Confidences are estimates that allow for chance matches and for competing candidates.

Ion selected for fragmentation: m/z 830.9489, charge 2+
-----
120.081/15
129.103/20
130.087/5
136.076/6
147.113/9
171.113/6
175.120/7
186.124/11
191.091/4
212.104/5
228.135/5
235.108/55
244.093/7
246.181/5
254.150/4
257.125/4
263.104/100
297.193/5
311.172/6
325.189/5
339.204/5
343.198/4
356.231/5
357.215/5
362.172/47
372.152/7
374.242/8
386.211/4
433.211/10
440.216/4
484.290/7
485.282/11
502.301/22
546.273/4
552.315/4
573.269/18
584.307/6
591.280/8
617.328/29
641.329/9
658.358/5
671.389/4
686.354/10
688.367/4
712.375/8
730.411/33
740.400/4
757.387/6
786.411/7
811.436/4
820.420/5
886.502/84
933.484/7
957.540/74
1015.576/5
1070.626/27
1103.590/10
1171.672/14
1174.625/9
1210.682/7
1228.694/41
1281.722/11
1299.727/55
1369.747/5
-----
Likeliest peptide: DFVAGTLAGVLDQQVK
Match confidence: near certain, 99%
Elemental formula: C74H121N19O24
Monoisotopic mass: 1659.8832 Da
Explained intensity: 81%
Bond coverage: 13 of 15
Source protein: Alanine dehydrogenase (SRIMR7_37745, A0ABY3ZEW4)
Protein positions: 270-285
Ion assignments:
-----
120.081/15 imm(F)
129.103/20 y1-H2O
130.087/5 y1-NH3
136.076/6 n/a
147.113/9 y1
171.113/6 int. VA
175.120/7 n/a
186.124/11 n/a
191.091/4 n/a
212.104/5 n/a
228.135/5 int. QV
235.108/55 a2
244.093/7 int. DQ
246.181/5 y2
254.150/4 n/a
257.125/4 int. QQ
263.104/100 b2
297.193/5 n/a
311.172/6 n/a
325.189/5 n/a
339.204/5 n/a
343.198/4 int. AGTL
356.231/5 y3-H2O
357.215/5 y3-NH3
362.172/47 b3
372.152/7 int. DQQ
374.242/8 y3
386.211/4 n/a
433.211/10 b4
440.216/4 n/a
484.290/7 y4-H2O
485.282/11 n/a
502.301/22 y4
546.273/4 n/a
552.315/4 n/a
573.269/18 b6-H2O
584.307/6 n/a
591.280/8 b6
617.328/29 y5
641.329/9 n/a
658.358/5 n/a
671.389/4 n/a
686.354/10 b7-H2O
688.367/4 n/a
712.375/8 n/a
730.411/33 y6
740.400/4 n/a
757.387/6 b8-H2O
786.411/7 n/a
811.436/4 n/a
820.420/5 n/a
886.502/84 y8
933.484/7 n/a
957.540/74 y9
1015.576/5 n/a
1070.626/27 y10
1103.590/10 n/a
1171.672/14 y11
1174.625/9 n/a
1210.682/7 y12-H2O
1228.694/41 y12
1281.722/11 y13-H2O
1299.727/55 y13
1369.747/5 n/a
-----

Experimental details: Sample origin: Streptomyces rimosus subsp. rimosus. Digest: trypsin. MS instrument: Q Exactive HF. The peak lists were processed by MaxQuant, which moves fragments of known charge to their 1+ m/z.